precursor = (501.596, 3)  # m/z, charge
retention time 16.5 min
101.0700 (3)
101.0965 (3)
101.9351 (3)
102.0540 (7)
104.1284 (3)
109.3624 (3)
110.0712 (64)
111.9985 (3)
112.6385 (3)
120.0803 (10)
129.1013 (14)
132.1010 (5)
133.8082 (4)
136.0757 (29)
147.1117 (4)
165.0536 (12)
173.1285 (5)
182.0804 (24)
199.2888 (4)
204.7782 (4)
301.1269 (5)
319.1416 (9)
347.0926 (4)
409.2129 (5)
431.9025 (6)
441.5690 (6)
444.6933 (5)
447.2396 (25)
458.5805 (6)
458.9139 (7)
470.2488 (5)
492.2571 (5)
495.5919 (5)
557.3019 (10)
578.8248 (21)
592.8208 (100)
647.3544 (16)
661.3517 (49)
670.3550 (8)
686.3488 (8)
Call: ERIASEASRLAHY
Confidence: 90%
Molecular formula: C64H103N21O21
Intensity explained: 64%
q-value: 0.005
Labelled peaks: 182.0804 [y1]; 319.1416 [y2]; 409.2129 [y7++]; 458.5805 [y12+++]; 557.3019 [b5]; 686.3488 [b6]; 592.8208 [b11++]; 661.3517 [b12++]; 301.1269 [y2-H2O]; 102.0540 [a1]; 495.5919 [precursor-H2O+++]; 110.0712 [H immonium]; 136.0757 [Y immonium]; 458.9139 [y12+++ 13C]

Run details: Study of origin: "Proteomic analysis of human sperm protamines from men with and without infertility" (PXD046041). The sample derives from Homo sapiens. The study assesses protamine isoforms and post-translational modifications in human sperm to find how they differ in infertile men with reduced sperm motility or low sperm count. Sperm from fertile normozoospermic men, infertile asthenozoospermic men and infertile oligoasthenoteratozoospermic men were analysed by top-down and bottom-up LC-MS. These bottom-up runs digest gel-isolated protamine bands with trypsin, chymotrypsin or elastase. Sample details: material: sperm; extract: acid-extracted protamines, gel bands of protamine 1 and 2. The proteins were cleaved with chymotrypsin. Instrument | Orbitrap Fusion Lumos.